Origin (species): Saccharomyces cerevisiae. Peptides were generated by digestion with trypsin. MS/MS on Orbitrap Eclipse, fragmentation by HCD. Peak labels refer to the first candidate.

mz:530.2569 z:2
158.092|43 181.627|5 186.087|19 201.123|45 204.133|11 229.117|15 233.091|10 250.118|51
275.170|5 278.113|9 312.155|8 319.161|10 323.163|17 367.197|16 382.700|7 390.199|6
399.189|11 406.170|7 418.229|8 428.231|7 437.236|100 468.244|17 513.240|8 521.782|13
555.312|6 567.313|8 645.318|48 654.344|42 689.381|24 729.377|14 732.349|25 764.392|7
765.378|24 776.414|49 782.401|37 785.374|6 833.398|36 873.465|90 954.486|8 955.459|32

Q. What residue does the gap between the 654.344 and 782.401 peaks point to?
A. Delta = 128.057; match: glutamine (Q) (residue mass 128.059).

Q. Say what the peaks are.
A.
- y2, 204.133
- a2, 250.118
- b2, 278.113
- y6-NH3^2, 319.161
- y3, 367.197
- y7-H2O^2, 382.700
- b3, 406.170
- y4, 468.244
- y5, 567.313
- y6, 654.344
- y7-H2O, 764.392
- y7-NH3, 765.378
- y7, 782.401

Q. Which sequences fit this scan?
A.
#1 NYQSVTYGK	99%
Probably co-isolated: NAPSGTLVGDK (2+), giving b2 186.087, y4 418.229, y7 689.381, y8 776.414, y9 873.465